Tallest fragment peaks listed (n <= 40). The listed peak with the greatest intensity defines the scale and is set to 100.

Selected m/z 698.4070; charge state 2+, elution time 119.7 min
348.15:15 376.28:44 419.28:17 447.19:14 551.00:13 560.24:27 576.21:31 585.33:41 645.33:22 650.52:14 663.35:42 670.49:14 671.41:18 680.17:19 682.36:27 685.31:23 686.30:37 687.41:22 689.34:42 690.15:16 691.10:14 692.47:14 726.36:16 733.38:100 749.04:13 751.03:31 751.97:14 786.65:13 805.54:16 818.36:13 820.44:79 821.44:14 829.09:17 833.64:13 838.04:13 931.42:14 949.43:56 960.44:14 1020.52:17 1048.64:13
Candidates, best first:
#1 YLAVESPFLK[TMT6plex] (99%)
Formula: C65[13C]4H107N12[15N]O17 | Error: -1.3 ppm | Share of listed intensity explained: 54% | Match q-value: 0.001
Assignments:
348.15 15 b3
376.28 44 y1
419.28 17 a4
447.19 14 b4
551.00 13 none
560.24 27 y8^2
576.21 31 b5
585.33 41 none
645.33 22 b6-H2O
650.52 14 none
663.35 42 b6
670.49 14 none
671.41 18 none
680.17 19 none
682.36 27 none
685.31 23 none
686.30 37 none
687.41 22 none
689.34 42 precursor-H2O^2
690.15 16 none
691.10 14 none
692.47 14 none
726.36 16 none
733.38 100 y4
749.04 13 none
751.03 31 none
751.97 14 none
786.65 13 none
805.54 16 none
818.36 13 none
820.44 79 y5
821.44 14 y5 iso1
829.09 17 none
833.64 13 none
838.04 13 none
931.42 14 none
949.43 56 y6
960.44 14 none
1020.52 17 b9
1048.64 13 y7

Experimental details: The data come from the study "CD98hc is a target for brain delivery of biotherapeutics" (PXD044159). The sample originates from Homo sapiens. The protease used was trypsin. Acquired on Orbitrap Fusion with CID. Fragments were measured at unit resolution, so match them within 0.5 m/z.